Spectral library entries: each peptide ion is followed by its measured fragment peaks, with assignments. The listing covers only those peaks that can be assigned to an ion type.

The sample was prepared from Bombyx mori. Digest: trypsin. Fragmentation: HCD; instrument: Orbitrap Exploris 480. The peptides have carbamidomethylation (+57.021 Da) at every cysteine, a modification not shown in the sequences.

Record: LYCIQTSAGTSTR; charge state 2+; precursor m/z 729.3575
[175.119]=128 = y1|[246.128]=391 = internal CI-28|[249.160]=453 = a2|[274.123]=126 = internal CI|[277.155]=245 = b2|[324.102]=114 = internal YC|[346.177]=280 = y3-17|[363.200]=51 = y3|[402.182]=86 = internal CIQ|[409.192]=53 = a3
[437.186]=472 = b3|[521.269]=163 = y5|[592.307]=149 = y6|[679.339]=358 = y7|[780.387]=677 = y8|[890.434]=124 = y9-18|[891.423]=183 = y9-17|[908.446]=999 = y9|[1003.518]=56 = y10-18|[1021.530]=537 = y10
[1164.537]=51 = b11-18|[1181.562]=464 = y11
ID confidence: confident, 99%

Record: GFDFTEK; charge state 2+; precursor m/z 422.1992
[120.081]=934 = F immonium|[129.103]=315 = y1-18|[130.086]=218 = y1-17|[147.113]=490 = y1|[177.103]=999 = a2|[205.097]=141 = b2|[235.108]=137 = internal FD-28|[258.146]=113 = y2-18|[263.103]=113 = internal FD|[276.156]=125 = y2
[346.141]=88 = internal DFT-18|[364.151]=56 = internal DFT|[377.204]=151 = y3|[524.273]=119 = y4|[639.300]=314 = y5
ID confidence: confident, 99%